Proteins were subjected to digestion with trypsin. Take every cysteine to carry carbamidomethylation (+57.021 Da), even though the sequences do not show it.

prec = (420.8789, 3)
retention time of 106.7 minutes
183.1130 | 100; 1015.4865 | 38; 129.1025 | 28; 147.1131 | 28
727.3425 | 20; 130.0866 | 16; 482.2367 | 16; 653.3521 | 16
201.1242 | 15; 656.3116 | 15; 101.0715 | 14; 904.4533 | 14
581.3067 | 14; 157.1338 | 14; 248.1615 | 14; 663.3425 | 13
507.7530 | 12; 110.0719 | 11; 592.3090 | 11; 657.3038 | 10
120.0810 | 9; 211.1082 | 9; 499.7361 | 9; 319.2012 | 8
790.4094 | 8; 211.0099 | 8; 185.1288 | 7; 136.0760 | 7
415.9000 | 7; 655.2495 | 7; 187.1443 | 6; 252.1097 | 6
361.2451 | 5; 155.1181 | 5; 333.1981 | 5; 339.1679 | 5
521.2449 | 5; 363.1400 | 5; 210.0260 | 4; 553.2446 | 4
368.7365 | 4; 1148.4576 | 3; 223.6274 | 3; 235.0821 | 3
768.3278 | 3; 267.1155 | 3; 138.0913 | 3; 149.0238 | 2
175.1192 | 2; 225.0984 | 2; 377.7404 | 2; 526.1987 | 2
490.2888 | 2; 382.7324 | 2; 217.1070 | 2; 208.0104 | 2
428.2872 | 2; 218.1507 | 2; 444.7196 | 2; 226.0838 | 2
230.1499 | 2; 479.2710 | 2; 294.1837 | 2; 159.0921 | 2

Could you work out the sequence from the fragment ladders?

With m/z 420.8789 and charge 3+, the precursor has a neutral mass of 1259.615 Da.

Reading the y ions from the C-terminus, with water plus a proton (19.018) as the start:
y1 147.1131: +128.0953 = K
y2 248.1615: +101.0484 = T
y3 361.2451: +113.0836 = L/I
y4 490.2888: +129.0437 = E
y5 653.3521: +163.0633 = Y
y6 790.4094: +137.0573 = H
y7 904.4533: +114.0439 = N
Intact peptide (MH+) less the final y ion: 356.17 = a gap (residues unknown)

Partial sequence: [356.17 Da]NHYELTK. Each L may be isoleucine.

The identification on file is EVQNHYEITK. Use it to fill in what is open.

EVQ weighs 356.170, for the gap of 356.17.
Its calculated mass is 1259.615 Da, and the precursor gives 1259.615.

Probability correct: 0.99
Peak labels: 147.1131 is y1; 248.1615 is y2; 361.2451 is y3; 490.2888 is y4; 653.3521 is y5; 790.4094 is y6; 904.4533 is y7; 129.1025 is y1-H2O; 130.0866 is y1-NH3; 230.1499 is y2-H2O; 1015.4865 is y8-NH3; 507.7530 is y8-H2O++; 211.1082 is b2-H2O; 339.1679 is b3-H2O; 201.1242 is a2; 101.0715 is imm Q; 110.0719 is imm H; 136.0760 is imm Y